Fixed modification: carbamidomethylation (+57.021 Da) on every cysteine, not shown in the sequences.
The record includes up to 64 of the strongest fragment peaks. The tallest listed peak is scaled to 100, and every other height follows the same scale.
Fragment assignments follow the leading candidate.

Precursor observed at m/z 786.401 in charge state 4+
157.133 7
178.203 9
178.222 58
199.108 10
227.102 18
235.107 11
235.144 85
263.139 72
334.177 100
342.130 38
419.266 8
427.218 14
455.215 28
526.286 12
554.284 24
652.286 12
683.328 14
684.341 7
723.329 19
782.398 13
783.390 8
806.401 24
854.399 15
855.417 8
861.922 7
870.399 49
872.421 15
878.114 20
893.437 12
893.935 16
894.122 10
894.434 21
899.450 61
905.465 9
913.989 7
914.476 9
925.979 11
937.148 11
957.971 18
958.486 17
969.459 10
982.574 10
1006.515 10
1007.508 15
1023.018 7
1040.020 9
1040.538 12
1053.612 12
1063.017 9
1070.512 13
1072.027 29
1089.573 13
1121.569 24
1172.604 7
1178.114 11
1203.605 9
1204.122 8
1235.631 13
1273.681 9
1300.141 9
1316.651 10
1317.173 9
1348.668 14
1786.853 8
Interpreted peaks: y5 at 652.286, y6 +A at 723.329, y7 +F at 870.399, y8 +V at 969.459, y9 +T at 1070.512, y14 at 1786.853, y14^2 at 893.935, y15^2 +K at 957.971, y16^2 +V at 1007.508, y17^2 +E at 1072.027, y18^2 +V at 1121.569, y19^2 +L at 1178.114, y20^2 +D at 1235.631, y21^2 +E at 1300.141, y22^2 +P at 1348.668, y22^3 at 899.450, y23^3 +L at 937.148, b2 +VY at 263.139, b3 +A at 334.177, b15^2 at 913.989, y7-CH4SO at 806.401, y9-CH4SO at 1006.515, y15-CH4SO^2 at 925.979, y17-H2O^2 at 1063.017, y18-CH4SO^2 at 1089.573, b15-NH3^2 at 905.465, b22-H2O^2 at 1317.173, a2 at 235.144, int. PE-CO at 199.108, int. PE at 227.102, int. YA at 235.107, int. PED at 342.130, int. LPED at 455.215, int. PEDLV at 554.284, int. PEDLVE at 683.328, y14^2 iso1 at 894.434
Putative peptide: VYALPEDLVEVKPK[+114.0429]MVM[+15.9949]TVFACLM[+15.9949]GR 85%; VYALPEDLVEVKPK[+114.0429]M[+15.9949]VMTVFACLM[+15.9949]GR 10%
The peaks do not settle the modification site.
Modified residues: a diglycine remnant of ubiquitin on K14, oxidation on M17 and oxidation on M24; Formula: C139H228N34O40S4; Bond coverage: 17 of 25; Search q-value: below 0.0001; Taxon: Homo sapiens; Order not shown by the fragments: V1-Y2, P13-M15, V16-M17, C22-R26

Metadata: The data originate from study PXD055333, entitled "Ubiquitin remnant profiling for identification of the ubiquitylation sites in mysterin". The material is from Homo sapiens. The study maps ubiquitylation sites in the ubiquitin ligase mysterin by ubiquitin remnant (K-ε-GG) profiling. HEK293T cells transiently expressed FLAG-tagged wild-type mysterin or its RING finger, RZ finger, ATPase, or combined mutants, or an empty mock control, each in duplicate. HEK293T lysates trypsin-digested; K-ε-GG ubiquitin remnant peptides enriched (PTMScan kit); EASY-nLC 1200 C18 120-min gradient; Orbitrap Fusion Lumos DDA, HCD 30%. Proteins were subjected to digestion with trypsin. Instrument: Orbitrap Fusion Lumos; fragmentation: HCD.